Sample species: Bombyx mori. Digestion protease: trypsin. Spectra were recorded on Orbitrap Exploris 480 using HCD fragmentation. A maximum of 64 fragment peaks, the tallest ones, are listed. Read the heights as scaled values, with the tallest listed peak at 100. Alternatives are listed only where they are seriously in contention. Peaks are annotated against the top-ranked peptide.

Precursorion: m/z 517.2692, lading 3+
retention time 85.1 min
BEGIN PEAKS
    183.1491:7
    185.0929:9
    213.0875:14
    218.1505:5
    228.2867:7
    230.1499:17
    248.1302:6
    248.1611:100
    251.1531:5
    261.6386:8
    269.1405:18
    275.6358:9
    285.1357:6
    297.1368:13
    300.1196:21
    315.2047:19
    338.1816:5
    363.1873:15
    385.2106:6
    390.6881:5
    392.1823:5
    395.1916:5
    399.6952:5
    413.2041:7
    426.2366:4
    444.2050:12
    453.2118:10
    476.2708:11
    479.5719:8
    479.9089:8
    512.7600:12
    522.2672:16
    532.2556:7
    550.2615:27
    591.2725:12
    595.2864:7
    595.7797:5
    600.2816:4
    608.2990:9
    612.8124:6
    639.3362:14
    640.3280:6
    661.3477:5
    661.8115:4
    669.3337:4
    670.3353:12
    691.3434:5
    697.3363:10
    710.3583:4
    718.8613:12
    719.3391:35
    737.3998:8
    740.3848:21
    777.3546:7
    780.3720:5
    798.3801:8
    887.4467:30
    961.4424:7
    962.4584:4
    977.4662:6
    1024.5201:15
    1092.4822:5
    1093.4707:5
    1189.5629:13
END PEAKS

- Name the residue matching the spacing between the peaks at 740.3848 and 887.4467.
  A gap of 147.0619 fits phenylalanine (F), residue mass 147.0684.

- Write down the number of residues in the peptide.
  The peptide is 13 residues long.

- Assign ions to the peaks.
  y2 = 248.1611; y3 = 363.1873; y4 = 476.2708; y5 = 639.3362; y6 = 740.3848; y7 = 887.4467; y8 = 1024.5201; y8 2+ = 512.7600; y10 2+ = 612.8124; y11 2+ = 670.3353; y12 2+ = 718.8613; y12 3+ = 479.5719; b4 = 413.2041; y2-H2O = 230.1499; y11-NH3 2+ = 661.8115; b4-H2O = 395.1916; a2 = 183.1491; a4 = 385.2106; int PDS = 300.1196; int SLH = 338.1816; int YLD = 392.1823; int DSLH = 453.2118; int PDSLH = 550.2615; int PDSLHF = 697.3363; y12 3+ iso1 = 479.9089

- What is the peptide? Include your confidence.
  LPDSLHFTYLDTK
Reliability: very strong, 99%
Competing matches: none